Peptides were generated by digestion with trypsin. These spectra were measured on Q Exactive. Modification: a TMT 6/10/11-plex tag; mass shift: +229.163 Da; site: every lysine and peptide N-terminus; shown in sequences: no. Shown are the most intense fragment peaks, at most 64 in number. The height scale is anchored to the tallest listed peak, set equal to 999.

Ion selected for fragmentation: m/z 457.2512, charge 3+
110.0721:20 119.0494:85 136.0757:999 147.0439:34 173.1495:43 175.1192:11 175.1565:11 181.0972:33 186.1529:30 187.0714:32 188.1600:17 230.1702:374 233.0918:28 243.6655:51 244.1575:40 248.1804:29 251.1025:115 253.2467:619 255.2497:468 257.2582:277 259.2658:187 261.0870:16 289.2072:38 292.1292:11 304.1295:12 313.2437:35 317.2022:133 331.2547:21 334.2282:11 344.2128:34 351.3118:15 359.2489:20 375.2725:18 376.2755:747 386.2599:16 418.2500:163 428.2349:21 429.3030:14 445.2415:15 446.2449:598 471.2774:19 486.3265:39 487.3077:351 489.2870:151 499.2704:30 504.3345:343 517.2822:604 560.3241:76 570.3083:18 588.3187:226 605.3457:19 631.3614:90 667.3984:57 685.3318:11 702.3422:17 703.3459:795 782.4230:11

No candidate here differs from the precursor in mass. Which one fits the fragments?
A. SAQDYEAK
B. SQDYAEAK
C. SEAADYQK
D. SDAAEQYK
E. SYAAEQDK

C = SEAADYQK. Matching the b and y ions to the spectrum gives 2 for A, 2 for B, 9 for C, 4 for D and 2 for E.

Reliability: high
Ions assigned:
* 136.08 = Imm-Y
* 187.07 = internal-AD
* 230.17 = cleaved tag
* 244.16 = y2-NH3^2
* 289.21 = a1
* 292.13 = internal-YQ
* 317.20 = b1
* 359.25 = y1-NH3
* 376.28 = y1
* 418.25 = a2
* 428.23 = b2-H2O
* 446.24 = b2
* 486.33 = y2-H2O
* 487.31 = y2-NH3
* 489.29 = a3
* 499.27 = b3-H2O
* 504.33 = y2
* 517.28 = b3
* 560.32 = a4
* 570.31 = b4-H2O
* 588.32 = b4
* 667.40 = y3
* 685.33 = b5-H2O
* 703.35 = b5
* 782.42 = y4